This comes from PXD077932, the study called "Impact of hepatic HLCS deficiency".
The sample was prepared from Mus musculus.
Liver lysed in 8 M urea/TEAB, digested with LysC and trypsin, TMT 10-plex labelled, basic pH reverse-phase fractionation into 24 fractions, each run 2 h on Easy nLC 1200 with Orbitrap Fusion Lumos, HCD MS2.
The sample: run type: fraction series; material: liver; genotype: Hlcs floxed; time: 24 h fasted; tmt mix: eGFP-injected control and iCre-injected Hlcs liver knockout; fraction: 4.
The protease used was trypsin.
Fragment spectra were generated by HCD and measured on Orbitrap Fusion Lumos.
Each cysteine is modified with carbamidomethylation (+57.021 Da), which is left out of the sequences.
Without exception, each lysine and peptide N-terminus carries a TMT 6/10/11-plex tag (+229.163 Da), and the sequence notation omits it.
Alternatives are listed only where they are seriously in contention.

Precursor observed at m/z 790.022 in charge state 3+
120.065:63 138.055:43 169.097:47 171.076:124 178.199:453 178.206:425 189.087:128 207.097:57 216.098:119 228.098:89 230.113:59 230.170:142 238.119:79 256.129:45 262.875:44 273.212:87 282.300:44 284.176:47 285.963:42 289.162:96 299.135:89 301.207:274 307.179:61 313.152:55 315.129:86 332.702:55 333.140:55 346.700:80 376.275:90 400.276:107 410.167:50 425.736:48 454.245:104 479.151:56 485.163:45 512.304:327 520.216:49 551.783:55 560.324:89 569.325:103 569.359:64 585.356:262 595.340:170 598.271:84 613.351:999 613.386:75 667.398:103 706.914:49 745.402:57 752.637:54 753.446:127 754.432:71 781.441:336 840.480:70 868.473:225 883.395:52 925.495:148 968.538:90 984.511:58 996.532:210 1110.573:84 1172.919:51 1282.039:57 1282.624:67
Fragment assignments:
120.065 y1
207.097 y2
301.207 b1
512.304 b3
613.351 b4
781.441 b6
868.473 b7
925.495 b8
996.532 b9
1110.573 b10
1282.624 b12
189.087 y2-18
333.140 y4-18
595.340 b4-18
273.212 a1
585.356 a4
753.446 a6
840.480 a7
968.538 a9
169.097 int(PA)
216.098 int(NT)
230.113 int(QT)
238.119 int(PAS-18)
256.129 int(PAS)
313.152 int(PNT)
230.170 cleaved tag
Candidates, best first:
1. APNTPASGANGDGSM(+15.99)SQTQSGST 0.99
Modified residues: oxidation on M15; Formula: C89[13C]4H151N28[15N]O41S; Protein: Protease 1 (P15636); Residues: 287-309; Precursor neutral mass: 2367.044 Da; Specificity: one end was not made by the enzyme; Order not shown by the fragments: P2-N3, P5-A6, G11-D12, G13-G21